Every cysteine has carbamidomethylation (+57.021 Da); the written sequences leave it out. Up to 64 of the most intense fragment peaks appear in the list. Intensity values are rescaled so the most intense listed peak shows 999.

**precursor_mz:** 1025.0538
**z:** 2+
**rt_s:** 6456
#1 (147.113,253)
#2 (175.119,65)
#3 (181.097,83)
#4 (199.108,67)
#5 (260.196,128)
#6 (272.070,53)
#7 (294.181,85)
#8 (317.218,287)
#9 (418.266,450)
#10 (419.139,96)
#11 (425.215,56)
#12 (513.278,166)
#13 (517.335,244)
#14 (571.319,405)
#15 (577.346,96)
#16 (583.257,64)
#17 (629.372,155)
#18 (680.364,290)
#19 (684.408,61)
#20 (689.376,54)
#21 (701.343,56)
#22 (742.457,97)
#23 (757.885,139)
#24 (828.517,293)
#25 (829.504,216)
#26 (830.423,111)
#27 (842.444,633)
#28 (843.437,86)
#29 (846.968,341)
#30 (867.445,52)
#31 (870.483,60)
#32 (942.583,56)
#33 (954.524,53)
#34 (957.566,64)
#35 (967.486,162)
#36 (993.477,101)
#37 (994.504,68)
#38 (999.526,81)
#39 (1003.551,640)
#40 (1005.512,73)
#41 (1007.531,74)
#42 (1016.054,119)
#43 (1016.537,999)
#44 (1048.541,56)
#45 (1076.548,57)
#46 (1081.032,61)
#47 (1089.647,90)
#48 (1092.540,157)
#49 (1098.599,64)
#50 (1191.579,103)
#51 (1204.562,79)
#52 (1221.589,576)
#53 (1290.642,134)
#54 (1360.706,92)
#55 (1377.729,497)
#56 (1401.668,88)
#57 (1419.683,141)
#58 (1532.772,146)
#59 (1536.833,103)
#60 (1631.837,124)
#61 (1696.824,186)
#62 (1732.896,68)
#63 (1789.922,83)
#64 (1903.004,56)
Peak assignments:
y1 147.113
y2 260.196
y3 317.218
y4 418.266
y5 517.335
y8 828.517
y9 957.566
y14 1536.833
y15^2 846.968
b4 513.278
b7 830.423
b8 993.477
b9 1092.540
b10 1221.589
b12 1419.683
b13 1532.772
b14 1631.837
b15 1732.896
b16 1789.922
b17 1903.004
b10-NH3 1204.562
b12-H2O 1401.668
b12-H2O^2 701.343
b13-H2O^2 757.885
precursor-H2O^2 1016.054
precursor-NH3^2 1016.537
internal-PT-H2O 181.097
internal-PT 199.108
Call: [Carbamyl]-VVDRPGYYVEPTIVTGLK, 0.35 or other, 0.65
Measured neutral mass: 2048.093 Da

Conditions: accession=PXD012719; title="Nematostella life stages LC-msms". The origin of the sample is Nematostella vectensis. For digestion, trypsin was used. Measured on Q Exactive (HCD).